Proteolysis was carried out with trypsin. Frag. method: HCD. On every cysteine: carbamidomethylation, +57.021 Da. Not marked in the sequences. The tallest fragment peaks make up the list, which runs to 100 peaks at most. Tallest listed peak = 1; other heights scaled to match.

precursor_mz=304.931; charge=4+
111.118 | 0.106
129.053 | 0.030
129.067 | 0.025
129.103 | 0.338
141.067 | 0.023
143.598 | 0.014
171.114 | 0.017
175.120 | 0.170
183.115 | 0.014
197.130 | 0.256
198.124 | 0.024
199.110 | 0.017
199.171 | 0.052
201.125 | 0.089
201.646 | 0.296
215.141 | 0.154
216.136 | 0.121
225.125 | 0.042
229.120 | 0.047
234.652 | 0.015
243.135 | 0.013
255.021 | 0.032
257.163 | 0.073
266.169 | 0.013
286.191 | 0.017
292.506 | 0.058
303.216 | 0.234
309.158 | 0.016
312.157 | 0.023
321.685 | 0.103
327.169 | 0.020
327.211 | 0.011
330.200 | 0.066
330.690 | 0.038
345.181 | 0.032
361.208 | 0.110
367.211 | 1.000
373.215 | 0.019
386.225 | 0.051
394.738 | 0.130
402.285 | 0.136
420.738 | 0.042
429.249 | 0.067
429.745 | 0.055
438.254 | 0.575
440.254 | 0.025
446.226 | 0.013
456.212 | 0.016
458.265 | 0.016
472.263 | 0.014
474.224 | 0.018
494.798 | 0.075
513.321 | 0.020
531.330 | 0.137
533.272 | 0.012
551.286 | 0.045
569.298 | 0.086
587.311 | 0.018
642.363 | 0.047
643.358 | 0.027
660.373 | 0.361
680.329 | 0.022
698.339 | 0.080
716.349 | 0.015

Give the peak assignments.
y1 175.12, y2 303.22, y3 402.29, y3 2+ 201.65, y4 531.33, y4 2+ 266.17, y5 660.37, y5 2+ 330.69, y6 2+ 394.74, y7 2+ 438.25, y7 3+ 292.51, y8 2+ 494.80, y8 3+ 330.20, y9 3+ 373.22, b2 229.12, y2-NH3 286.19, y2-NH3 2+ 143.60, y4-H2O 513.32, y4-H2O 2+ 257.16, y5-H2O 642.36, y5-H2O 2+ 321.69, y6-NH3 2+ 386.23, y7-H2O 2+ 429.25, y7-NH3 2+ 429.75, a2 201.13, int SK-H2O 198.12, int EL-CO 215.14, int SK 216.14, int EL-H2O 225.13, int EL 243.14, int SKE-H2O 327.17, int SKE 345.18, int ELSK 458.27, int SKEE 474.22

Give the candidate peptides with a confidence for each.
{"VELSKEEVKR": "very high"}